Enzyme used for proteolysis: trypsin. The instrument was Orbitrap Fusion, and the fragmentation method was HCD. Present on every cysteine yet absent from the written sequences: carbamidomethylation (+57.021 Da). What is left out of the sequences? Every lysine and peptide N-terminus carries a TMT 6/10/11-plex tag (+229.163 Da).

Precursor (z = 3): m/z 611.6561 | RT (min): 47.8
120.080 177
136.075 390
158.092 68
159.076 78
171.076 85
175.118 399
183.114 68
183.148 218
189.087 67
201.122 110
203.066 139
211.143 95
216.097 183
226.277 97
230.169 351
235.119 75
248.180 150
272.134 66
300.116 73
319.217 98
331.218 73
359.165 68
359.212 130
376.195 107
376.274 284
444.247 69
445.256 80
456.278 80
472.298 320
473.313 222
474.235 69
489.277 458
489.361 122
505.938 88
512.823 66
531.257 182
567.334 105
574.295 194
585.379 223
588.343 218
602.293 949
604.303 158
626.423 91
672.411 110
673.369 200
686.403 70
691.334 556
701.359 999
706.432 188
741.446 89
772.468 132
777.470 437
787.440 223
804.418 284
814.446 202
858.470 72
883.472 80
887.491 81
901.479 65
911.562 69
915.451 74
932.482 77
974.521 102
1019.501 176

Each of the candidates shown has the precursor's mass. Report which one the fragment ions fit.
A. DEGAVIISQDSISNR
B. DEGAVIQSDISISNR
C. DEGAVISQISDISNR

Candidate C.

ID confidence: high, 98%
Assignments: 175.118: y1 +R, 376.195: y3 +SN, 489.277: y4 +I, 604.303: y5 +D, 691.334: y6 +S, 804.418: y7 +I, 932.482: y8 +Q, 1019.501: y9 +S, 474.235: b2 +DE, 531.257: b3 +G, 602.293: b4 +A, 701.359: b5 +V, 814.446: b6 +I, 901.479: b7 +S, 158.092: y1-NH3, 272.134: y2-NH3, 359.165: y3-NH3, 915.451: y8-NH3, 883.472: b7-H2O, 673.369: a5, 183.114: internal IS-H2O, 201.122: internal IS, 203.066: internal SD, 216.097: internal SQ, 230.169: whole tag